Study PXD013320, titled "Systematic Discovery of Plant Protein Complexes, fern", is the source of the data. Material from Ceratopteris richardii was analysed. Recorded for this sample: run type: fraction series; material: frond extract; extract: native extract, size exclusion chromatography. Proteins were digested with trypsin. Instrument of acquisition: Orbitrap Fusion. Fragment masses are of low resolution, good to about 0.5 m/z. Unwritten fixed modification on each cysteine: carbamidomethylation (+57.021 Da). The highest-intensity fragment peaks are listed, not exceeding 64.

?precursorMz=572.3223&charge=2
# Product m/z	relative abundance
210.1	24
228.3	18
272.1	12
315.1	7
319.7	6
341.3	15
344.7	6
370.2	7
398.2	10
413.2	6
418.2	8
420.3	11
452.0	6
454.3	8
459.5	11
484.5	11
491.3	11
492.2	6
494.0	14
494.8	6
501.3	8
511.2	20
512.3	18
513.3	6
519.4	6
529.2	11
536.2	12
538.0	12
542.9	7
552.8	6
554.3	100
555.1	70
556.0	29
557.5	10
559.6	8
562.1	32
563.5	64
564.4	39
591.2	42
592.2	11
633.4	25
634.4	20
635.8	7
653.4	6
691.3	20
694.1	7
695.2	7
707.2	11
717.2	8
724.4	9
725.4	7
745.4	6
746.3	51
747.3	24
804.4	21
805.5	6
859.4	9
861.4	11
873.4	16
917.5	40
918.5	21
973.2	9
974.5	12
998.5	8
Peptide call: VANIIAAASEGK
Confidence: very strong, 99%
Other possibilities: none
Calculated mass: 1142.6295 Da | Precursor mass error: +0.4 ppm | Share of listed intensity explained: 27% | Bonds covered: 7 of 11 | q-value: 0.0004
Annotation: y3-18 315.1 | a4 370.2 | b4 398.2 | y4 420.3 | y5 491.3 | b5 511.2 | y6 562.1 | prec-18^2 563.5 | y7 633.4 | b7 653.4 | b8 724.4 | y8 746.3 | y8 M+1 747.3 | y9 859.4 | y10 973.2